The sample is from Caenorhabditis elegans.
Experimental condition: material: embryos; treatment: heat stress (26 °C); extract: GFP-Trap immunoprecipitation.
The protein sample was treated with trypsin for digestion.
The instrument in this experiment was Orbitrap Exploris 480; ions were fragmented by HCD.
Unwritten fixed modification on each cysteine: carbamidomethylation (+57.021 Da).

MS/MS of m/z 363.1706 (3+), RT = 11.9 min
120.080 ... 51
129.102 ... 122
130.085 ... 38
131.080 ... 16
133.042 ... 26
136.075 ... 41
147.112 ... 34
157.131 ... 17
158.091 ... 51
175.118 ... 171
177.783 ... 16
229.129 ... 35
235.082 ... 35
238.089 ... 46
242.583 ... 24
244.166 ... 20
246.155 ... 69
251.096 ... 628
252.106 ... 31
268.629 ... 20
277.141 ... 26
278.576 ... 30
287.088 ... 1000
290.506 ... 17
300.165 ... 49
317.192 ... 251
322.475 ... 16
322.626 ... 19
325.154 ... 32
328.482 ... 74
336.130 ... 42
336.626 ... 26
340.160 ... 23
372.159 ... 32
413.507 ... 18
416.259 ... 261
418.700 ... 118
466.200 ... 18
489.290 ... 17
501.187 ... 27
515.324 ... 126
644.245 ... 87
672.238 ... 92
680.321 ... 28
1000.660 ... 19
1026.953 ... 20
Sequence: NHPADVVAAR and a calcium ion in place of two protons (+37.947 Da), position not fixed by the fragments [highly likely]
Source protein: Probable endochitinase (cht-1, Q11174) | Protein positions: 27-36 | Taxon: Caenorhabditis elegans | Observed mass: 1086.490 Da
Explained peaks: 158.091 y1-NH3, 175.118 y1, 229.129 y2-NH3, 235.082 b2-NH3, 246.155 y2, 252.106 b2, 278.576 b5-NH3^2+, 287.088 b5^2+, 300.165 y3-NH3, 317.192 y3, 325.154 y9^3+, 336.626 b6^2+, 416.259 y4, 418.700 y8^2+, 515.324 y5, 644.245 a6, 672.238 b6